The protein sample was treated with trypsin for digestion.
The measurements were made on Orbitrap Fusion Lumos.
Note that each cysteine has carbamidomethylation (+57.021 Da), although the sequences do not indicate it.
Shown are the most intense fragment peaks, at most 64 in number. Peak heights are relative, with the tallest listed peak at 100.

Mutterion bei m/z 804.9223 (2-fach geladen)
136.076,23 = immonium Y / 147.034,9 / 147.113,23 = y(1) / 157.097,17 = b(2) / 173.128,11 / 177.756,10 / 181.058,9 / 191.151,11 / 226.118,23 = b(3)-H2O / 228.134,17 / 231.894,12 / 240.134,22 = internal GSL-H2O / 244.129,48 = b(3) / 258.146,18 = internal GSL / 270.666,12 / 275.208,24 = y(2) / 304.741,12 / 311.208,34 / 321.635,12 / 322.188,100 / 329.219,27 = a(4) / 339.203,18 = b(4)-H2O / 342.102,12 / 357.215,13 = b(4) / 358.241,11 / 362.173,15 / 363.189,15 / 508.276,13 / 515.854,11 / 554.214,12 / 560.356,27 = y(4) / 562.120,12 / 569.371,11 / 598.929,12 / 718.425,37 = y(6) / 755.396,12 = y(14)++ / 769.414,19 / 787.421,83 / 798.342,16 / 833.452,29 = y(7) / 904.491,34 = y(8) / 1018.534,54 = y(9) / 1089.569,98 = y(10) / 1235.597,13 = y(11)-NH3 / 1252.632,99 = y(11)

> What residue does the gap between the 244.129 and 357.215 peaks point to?
The gap is 113.086, which matches leucine or isoleucine (L/I), residue mass 113.084.

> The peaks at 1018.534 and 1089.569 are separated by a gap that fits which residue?
The spacing of 71.035 matches alanine (A), whose residue mass is 71.037.

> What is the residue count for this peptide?
The peptide has 15 residues.

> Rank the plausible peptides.
VGSLYANADGTWVKK
How sure: 99%
Also possible: none close

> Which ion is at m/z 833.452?
m/z 833.452 = y(7); the last 7 residues (DGTWVKK), charge 1+.